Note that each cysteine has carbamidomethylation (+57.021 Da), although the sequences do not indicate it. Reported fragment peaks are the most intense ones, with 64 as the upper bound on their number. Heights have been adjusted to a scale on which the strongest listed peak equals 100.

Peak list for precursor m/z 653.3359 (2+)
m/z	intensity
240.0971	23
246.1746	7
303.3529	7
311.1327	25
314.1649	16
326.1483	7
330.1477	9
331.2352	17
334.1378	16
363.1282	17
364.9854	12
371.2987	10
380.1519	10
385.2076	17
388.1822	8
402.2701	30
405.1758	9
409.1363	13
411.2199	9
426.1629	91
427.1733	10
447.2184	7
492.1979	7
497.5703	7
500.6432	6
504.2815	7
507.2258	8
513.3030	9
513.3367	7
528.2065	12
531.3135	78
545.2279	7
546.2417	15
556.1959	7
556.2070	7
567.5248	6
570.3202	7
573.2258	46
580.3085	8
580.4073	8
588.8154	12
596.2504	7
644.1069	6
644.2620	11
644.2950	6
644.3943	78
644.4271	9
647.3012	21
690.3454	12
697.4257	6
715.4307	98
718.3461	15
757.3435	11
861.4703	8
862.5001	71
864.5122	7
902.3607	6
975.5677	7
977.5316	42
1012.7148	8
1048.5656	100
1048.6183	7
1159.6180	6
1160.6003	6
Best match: EQADFAIEALAK
Match probability: 0.70
Could also be: EQADFALEALAK 0.30
The I/L forms fit the peaks equally well.
What each peak is (best match): 331.2352 is y3, 402.2701 is y4, 531.3135 is y5, 644.3943 is y6, 715.4307 is y7, 862.5001 is y8, 977.5316 is y9, 1048.5656 is y10, 588.8154 is y11^2, 513.3030 is y5-18, 697.4257 is y7-18, 580.3085 is y11-17^2, 240.0971 is b2-18, 311.1327 is b3-18, 426.1629 is b4-18, 573.2258 is b5-18, 644.2620 is b6-18, 757.3435 is b7-18, 334.1378 is int ADF, 385.2076 is int AIEA, 405.1758 is int ADFA

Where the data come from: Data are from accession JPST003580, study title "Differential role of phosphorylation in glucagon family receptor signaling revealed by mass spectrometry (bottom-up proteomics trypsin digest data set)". Biological source: Homo sapiens. Experimental condition: strain: FreeStyle 293-F; material: cells; treatment: vehicle (DMSO); time: 10 min. The protease here was trypsin.